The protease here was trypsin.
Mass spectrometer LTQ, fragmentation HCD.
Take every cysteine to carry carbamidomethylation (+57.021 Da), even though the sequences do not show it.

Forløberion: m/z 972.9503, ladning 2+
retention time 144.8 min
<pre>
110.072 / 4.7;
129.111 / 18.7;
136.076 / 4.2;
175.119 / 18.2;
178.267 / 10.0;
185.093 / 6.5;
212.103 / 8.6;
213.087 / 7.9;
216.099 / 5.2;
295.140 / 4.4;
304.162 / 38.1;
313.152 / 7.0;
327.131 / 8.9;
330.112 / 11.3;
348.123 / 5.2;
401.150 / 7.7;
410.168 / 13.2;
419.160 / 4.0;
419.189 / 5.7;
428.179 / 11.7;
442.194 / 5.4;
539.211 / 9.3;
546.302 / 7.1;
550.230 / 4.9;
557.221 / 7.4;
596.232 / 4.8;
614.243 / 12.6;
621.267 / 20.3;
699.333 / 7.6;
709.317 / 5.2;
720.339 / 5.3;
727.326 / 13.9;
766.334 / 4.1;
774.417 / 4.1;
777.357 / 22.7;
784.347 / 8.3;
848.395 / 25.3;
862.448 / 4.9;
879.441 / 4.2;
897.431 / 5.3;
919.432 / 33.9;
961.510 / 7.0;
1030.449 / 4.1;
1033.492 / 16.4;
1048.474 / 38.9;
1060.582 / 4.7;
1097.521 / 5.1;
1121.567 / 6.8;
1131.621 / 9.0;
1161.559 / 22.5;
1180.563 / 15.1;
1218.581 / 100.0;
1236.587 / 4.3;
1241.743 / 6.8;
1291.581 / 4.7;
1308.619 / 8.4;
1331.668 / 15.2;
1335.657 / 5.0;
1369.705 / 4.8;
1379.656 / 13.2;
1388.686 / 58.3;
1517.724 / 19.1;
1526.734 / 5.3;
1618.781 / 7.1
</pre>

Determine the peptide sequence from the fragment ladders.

The precursor has m/z 972.9503 and charge 2+, which gives a neutral mass of 1943.886 Da.

y series | from C-terminus | start H2O + H+ (19.018):
y1 175.119: +156.101 = R
y2 304.162: +129.043 = E
y3 419.189: +115.027 = D
y4 550.230: +131.041 = M
y5 621.267: +71.037 = A
y6 720.339: +99.072 = V
y7 777.357: +57.018 = G
y8 848.395: +71.038 = A
y9 919.432: +71.037 = A
y10 1048.474: +129.042 = E
y11 1161.559: +113.085 = L/I
y12 1218.581: +57.022 = G
y13 1331.668: +113.087 = L/I
y14 1388.686: +57.018 = G
y15 1517.724: +129.038 = E
y16 1618.781: +101.057 = T
From the final y ion to the full peptide (MH+): 326.11 = perhaps Y + Y

Beginning at a proton (1.007), read the b ions from the N-terminus:
b2 213.087: +212.080 = a gap that could be D + P
b3 327.131: +114.044 = N
b4 428.179: +101.048 = T
b5 557.221: +129.042 = E
b6 614.243: +57.022 = G
b7 727.326: +113.083 = L/I
b8 784.347: +57.021 = G
b9 897.431: +113.084 = L/I
b11 1097.521: +200.090 = a gap that could be A + E

Putting the steps together: [212.080 Da]NTEGLGLEAAGVAMDER. This is not a full sequence. L is written for L/I.

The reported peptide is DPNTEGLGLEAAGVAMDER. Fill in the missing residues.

212.080: DP, 212.080 by calculation
Whole peptide: calculated 1943.889 Da, measured 1943.886.

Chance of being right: 0.99
Marked peaks: y1 (175.119), y2 (304.162), y3 (419.189), y4 (550.230), y5 (621.267), y6 (720.339), y7 (777.357), y8 (848.395), y9 (919.432), y10 (1048.474), y11 (1161.559), y12 (1218.581), y13 (1331.668), y14 (1388.686), y15 (1517.724), y16 (1618.781), b2 (213.087), b3 (327.131), b4 (428.179), b5 (557.221), b6 (614.243), b7 (727.326), b8 (784.347), b9 (897.431), b11 (1097.521), b4-H2O (410.168), b5-H2O (539.211), b6-H2O (596.232), b7-H2O (709.317), b8-H2O (766.334), a2 (185.093), a7 (699.333), int(PN) (212.103), int(NT) (216.099), int(PNT-H2O) (295.140), int(PNT) (313.152), int(PNTE) (442.194)